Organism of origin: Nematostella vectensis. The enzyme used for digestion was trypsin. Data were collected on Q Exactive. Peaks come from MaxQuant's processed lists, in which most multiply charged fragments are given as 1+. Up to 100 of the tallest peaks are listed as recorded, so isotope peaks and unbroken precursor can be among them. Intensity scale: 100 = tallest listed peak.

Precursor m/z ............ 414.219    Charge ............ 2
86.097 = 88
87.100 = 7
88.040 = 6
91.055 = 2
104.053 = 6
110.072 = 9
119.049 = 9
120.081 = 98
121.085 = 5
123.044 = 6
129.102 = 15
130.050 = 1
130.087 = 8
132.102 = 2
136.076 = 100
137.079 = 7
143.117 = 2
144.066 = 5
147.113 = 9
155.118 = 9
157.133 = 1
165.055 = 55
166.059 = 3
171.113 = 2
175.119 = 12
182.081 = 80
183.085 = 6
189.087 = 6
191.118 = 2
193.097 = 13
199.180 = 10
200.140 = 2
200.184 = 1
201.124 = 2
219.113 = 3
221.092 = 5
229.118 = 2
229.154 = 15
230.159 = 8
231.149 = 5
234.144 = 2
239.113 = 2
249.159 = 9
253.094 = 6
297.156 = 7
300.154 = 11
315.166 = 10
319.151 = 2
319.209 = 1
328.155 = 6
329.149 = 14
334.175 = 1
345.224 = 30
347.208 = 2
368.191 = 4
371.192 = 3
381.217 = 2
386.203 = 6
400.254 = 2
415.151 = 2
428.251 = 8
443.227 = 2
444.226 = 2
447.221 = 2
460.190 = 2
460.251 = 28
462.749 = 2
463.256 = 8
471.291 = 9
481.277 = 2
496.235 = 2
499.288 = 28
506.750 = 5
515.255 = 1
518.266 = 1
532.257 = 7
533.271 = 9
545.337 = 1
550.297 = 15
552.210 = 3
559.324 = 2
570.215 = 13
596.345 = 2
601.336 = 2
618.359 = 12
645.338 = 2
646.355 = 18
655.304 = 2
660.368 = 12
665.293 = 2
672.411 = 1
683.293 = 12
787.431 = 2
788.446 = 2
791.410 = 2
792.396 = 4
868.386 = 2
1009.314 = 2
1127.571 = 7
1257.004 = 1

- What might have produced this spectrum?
  KADIAFY
P(correct): 95%

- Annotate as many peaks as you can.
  [(182.081, "y1"), (329.149, "y2"), (200.140, "b2"), (315.166, "b3"), (428.251, "b4"), (499.288, "b5"), (646.355, "b6"), (297.156, "b3-H2O"), (481.277, "b5-H2O"), (400.254, "a4"), (471.291, "a5"), (618.359, "a6"), (191.118, "int(AF-CO)"), (201.124, "int(DI-CO)"), (219.113, "int(AF)"), (229.118, "int(DI)"), (300.154, "int(ADI)"), (371.192, "int(ADIA)"), (447.221, "int(DIAF)"), (86.097, "imm L/I"), (88.040, "imm D"), (120.081, "imm F"), (136.076, "imm Y"), (87.100, "imm L/I 13C"), (121.085, "imm F 13C"), (137.079, "imm Y 13C"), (183.085, "y1 13C")]